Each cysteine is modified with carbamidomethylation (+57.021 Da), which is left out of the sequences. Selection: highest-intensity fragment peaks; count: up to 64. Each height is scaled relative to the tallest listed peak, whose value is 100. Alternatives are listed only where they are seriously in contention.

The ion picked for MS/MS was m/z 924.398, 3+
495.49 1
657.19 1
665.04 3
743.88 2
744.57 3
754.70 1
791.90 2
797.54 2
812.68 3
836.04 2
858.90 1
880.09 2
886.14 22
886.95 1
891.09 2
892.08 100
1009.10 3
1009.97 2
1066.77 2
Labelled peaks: 665.04 y11++, 743.88 y13++ +GT, 812.68 y14++ +H, 886.14 y15++ +F, 1009.10 y17++ +FV, 1066.77 y18++ +D, 797.54 y20+++ +EE, 836.04 y21+++ +D, 657.19 b6-H3PO4
Match: [Acetyl]-GS[Phospho]DEEDFVFHGTPIEREEEIASR (90%)
Modifications: acetylation on the N-terminus and phosphorylation on S2 | Elemental formula: C115H172N31O47P | Explained intensity: 26% | Bonds covered: 8 of 22

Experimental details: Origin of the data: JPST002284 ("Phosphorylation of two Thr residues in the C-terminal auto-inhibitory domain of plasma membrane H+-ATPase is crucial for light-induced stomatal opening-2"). Species sampled: Arabidopsis thaliana. Guard cell protoplasts, TCA precipitation, urea lysis, reduction/alkylation, Lys-C/trypsin digestion, HAMMOC titania phosphopeptide enrichment, nanoLC C18 (80 min gradient), LTQ-Orbitrap DDA. Recorded for this sample: material: guard cell protoplasts; extract: phosphopeptide enrichment (HAMMOC titania). For digestion, trypsin was used. Spectra were acquired on LTQ Orbitrap. MS2 resolution: low (0.5 m/z tolerance).